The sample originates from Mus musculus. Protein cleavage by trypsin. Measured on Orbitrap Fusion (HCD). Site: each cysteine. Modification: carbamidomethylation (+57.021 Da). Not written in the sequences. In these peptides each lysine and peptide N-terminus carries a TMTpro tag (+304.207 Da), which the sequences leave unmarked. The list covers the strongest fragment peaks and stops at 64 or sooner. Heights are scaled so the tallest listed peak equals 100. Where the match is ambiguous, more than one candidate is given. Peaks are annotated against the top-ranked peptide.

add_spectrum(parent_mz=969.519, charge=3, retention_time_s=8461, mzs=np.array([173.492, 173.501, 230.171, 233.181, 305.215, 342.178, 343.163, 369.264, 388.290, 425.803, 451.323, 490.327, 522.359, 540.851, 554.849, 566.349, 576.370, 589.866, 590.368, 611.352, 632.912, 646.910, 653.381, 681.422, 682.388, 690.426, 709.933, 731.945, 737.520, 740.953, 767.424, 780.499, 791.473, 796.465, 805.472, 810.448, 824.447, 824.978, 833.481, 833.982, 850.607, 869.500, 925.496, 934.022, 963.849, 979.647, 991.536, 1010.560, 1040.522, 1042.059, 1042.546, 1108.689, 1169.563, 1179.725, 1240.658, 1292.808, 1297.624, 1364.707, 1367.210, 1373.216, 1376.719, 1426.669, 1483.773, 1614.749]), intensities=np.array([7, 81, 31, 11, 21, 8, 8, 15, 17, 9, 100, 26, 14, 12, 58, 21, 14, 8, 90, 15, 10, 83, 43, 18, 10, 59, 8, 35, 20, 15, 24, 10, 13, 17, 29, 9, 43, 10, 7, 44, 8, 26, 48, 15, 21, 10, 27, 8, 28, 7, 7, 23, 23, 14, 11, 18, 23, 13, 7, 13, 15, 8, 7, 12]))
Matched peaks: tag ion at 305.215, b1 2+ at 369.264, b2 2+ at 425.803, y1 at 451.323, b3 2+ at 490.327, b4 2+ at 554.849, y2 at 566.349, b5 2+ at 590.368, b6 2+ at 646.910, y3 at 653.381, b7-H2O 2+ at 681.422, b7 2+ at 690.426, b8-H2O 2+ at 731.945, b1 at 737.520, b8 2+ at 740.953, y4 at 767.424, b9-H2O 2+ at 796.465, b9 2+ at 805.472, y5 at 824.447, b10-H2O 2+ at 824.978, b10 2+ at 833.982, b2 at 850.607, b11 2+ at 869.500, y6 at 925.496, b12 2+ at 934.022, precursor-NH3 3+ at 963.849, b3 at 979.647, b13 2+ at 991.536, y7 at 1040.522, b14 2+ at 1042.059, b4 at 1108.689, y8 at 1169.563, b5 at 1179.725, b6 at 1292.808, y10 at 1297.624, y11 at 1426.669, y13 at 1614.749
Top hit: KLEEALSTEGAEDTGNSDK
Conf.: 0.99
Mods: only the fixed ones
Molecular formula: C104[13C]21H207N25[15N]6O46
Calculated monoisotopic mass: 2905.5338 Da
Matched intensity: 75%
Bonds covered: 18 of 18
From protein: Protein phosphatase 1G (Ppm1g, Q61074)
Location: 518-536
Species: Mus musculus
Observed mass: 2905.535 Da
Stretches of unproven order: none